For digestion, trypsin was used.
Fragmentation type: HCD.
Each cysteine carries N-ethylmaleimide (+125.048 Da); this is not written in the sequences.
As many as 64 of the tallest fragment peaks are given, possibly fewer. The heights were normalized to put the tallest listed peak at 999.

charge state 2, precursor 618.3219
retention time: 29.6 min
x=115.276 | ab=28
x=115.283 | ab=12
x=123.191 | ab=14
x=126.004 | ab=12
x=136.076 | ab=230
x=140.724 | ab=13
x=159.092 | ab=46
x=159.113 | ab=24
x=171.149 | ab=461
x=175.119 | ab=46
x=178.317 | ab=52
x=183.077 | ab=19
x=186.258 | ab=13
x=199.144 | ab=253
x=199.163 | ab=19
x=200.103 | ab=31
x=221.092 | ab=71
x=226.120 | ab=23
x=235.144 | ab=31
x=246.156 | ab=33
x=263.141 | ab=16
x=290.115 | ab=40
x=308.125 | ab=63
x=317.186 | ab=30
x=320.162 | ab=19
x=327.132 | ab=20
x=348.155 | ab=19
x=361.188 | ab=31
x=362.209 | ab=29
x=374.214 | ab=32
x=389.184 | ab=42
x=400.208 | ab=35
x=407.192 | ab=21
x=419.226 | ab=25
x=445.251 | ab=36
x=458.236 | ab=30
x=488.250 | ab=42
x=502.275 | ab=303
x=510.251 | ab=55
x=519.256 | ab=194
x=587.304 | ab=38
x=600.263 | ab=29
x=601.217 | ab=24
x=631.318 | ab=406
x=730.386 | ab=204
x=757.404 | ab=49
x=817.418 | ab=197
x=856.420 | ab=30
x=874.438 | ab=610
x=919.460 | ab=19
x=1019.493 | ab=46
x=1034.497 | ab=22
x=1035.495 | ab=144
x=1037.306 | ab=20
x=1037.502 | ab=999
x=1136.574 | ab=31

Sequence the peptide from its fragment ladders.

For the precursor at m/z 618.3219 in charge state 2+, the neutral mass is 1234.629 Da.

y-ion series, C-terminus onward, starting at 19.018 (water plus a proton):
y1 175.119: +156.101 = R
y2 246.156: +71.037 = A
y3 374.214: +128.058 = Q
y4 445.251: +71.037 = A
y5 502.275: +57.024 = G
y6 631.318: +129.043 = E
y7 730.386: +99.068 = V
y8 817.418: +87.032 = S
y9 874.438: +57.020 = G
y10 1037.502: +163.064 = Y
y11 1136.574: +99.072 = V
The last y ion falls 99.06 short of MH+, which corresponds to V

From a start of one proton (1.007), the b ions read from the N-terminal end:
b2 199.144: +198.137 = possibly V + V
b3 362.209: +163.065 = Y
b4 419.226: +57.017 = G

Matched to VVYGSVEGAQAR, 1234.631 Da calc.

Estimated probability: 99%
Ions assigned: 136.076 is imm(Y); 171.149 is a2; 175.119 is y1; 199.144 is b2; 200.103 is internal AQ; 221.092 is internal YG; 235.144 is internal VY-CO; 246.156 is y2; 263.141 is internal VY; 290.115 is internal YGS-H2O; 308.125 is internal YGS; 320.162 is internal VYG; 362.209 is b3; 374.214 is y3; 400.208 is y8-H2O++; 407.192 is internal VYGS; 419.226 is b4; 445.251 is y4; 488.250 is b5-H2O; 502.275 is y5; 510.251 is y10-H2O++; 519.256 is y10++; 631.318 is y6; 730.386 is y7; 817.418 is y8; 856.420 is y9-H2O; 874.438 is y9; 1019.493 is y10-H2O; 1037.502 is y10; 1136.574 is y11